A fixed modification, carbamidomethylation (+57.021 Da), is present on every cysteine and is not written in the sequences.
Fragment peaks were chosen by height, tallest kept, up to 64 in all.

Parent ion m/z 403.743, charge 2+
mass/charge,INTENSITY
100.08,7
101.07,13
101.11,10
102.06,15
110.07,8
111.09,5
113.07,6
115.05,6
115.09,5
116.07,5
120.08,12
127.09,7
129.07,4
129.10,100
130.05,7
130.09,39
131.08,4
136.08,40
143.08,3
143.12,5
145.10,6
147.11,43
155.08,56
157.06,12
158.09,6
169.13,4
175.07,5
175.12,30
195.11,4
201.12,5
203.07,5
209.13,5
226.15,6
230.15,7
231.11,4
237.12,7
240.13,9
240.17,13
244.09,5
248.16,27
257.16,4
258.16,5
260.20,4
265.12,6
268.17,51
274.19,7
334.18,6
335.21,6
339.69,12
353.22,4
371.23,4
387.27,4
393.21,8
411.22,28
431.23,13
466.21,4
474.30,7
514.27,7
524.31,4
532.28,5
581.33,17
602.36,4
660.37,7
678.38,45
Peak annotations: y1 at 147.11 | y2 at 248.16 | y3 at 411.22 | y4 at 524.31 | y5 at 581.33 | y6 at 678.38 | y6^2 at 339.69 | b2 at 226.15 | b6 at 660.37 | y1-H2O at 129.10 | y1-NH3 at 130.09 | y2-H2O at 230.15 | y3-H2O at 393.21 | b2-NH3 at 209.13 | a1 at 101.11 | int. PGI at 268.17 | int. GIY at 334.18 | int. PGIY at 431.23 | int. PGIYT at 532.28 | imm(Y) at 136.08
Candidate peptides:
* KPGIYTK - confident, 99%
Calculated monoisotopic mass: 805.4698 Da; Intensity explained: 57%; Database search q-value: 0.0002; Observed mass: 805.471 Da; Order taken from the database: none

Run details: Organism of origin: Rattus norvegicus. Sample conditions: method: nanoLC-MS/MS, data-dependent acquisition, label-free. The digest was prepared with trypsin.